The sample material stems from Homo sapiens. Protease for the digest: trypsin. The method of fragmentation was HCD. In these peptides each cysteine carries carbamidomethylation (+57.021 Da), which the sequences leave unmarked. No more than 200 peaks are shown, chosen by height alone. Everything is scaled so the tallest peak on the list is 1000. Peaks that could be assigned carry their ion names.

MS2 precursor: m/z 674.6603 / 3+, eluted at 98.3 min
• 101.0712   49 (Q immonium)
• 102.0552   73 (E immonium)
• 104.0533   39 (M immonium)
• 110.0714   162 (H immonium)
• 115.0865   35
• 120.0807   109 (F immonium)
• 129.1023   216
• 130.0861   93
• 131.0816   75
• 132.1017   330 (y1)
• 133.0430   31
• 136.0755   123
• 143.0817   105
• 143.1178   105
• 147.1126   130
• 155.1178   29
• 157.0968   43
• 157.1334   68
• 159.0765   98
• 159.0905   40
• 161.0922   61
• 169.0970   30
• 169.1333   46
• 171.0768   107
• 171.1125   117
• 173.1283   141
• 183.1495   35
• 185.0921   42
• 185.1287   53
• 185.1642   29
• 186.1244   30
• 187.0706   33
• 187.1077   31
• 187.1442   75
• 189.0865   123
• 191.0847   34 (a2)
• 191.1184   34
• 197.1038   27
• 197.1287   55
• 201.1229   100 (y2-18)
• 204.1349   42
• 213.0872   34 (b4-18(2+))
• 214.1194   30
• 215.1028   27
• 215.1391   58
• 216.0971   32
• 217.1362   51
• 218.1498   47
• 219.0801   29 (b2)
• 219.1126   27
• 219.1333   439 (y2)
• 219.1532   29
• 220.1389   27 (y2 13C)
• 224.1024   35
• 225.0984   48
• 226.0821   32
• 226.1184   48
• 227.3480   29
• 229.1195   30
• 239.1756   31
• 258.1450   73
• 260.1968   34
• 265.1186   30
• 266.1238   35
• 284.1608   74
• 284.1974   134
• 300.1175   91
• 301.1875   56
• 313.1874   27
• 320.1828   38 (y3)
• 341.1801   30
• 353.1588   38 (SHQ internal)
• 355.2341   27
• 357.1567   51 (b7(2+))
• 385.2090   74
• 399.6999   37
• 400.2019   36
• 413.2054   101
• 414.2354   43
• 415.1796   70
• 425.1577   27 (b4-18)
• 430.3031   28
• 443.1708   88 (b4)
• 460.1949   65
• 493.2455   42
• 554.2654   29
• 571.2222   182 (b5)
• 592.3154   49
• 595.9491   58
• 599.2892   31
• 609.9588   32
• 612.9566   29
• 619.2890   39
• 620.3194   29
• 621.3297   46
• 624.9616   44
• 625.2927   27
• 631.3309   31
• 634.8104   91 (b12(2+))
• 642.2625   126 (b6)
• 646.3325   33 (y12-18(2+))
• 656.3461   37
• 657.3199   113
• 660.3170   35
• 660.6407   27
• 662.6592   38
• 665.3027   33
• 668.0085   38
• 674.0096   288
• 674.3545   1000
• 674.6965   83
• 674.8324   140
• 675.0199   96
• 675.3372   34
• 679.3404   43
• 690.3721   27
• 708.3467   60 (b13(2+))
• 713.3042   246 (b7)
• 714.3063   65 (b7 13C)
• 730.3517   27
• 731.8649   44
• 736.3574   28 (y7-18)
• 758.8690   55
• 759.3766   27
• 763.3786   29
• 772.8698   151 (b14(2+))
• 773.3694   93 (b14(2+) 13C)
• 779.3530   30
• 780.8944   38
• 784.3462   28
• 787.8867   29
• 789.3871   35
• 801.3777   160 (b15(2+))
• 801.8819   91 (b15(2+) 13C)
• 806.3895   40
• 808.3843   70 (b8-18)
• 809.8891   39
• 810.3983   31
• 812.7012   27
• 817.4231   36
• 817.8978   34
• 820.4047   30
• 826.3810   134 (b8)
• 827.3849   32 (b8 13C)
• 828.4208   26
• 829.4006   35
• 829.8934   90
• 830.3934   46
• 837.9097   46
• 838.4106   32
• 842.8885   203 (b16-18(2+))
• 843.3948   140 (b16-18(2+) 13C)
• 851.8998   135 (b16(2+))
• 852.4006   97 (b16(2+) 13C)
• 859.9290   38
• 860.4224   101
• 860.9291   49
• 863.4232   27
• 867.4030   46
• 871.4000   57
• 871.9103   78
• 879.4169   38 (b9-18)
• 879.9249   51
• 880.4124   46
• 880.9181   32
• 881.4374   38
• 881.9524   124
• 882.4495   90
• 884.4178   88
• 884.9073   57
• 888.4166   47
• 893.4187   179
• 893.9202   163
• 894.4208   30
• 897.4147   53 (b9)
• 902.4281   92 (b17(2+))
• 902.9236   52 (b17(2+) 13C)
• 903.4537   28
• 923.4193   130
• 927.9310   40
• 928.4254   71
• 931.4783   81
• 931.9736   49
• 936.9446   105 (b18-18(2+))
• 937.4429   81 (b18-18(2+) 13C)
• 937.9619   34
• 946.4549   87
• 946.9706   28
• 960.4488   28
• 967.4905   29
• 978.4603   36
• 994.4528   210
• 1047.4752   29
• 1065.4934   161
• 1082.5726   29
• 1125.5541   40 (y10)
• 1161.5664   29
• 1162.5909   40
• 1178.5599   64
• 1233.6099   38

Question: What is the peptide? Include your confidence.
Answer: SMSHQAAIASQRFEGTTSL
How sure: 99%

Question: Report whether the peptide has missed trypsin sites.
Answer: Missed after R12; count 1.

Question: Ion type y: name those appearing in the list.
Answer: y1, y2, y3 and y10.

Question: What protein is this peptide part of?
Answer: Vacuolar protein sorting-associated protein 26B (VPS26B, Q4G0F5), residues 302 to 320.

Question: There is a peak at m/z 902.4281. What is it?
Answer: m/z 902.4281 corresponds to b17(2+), i.e. the first 17 residues (SMSHQAAIASQRFEGTT), charge 2+.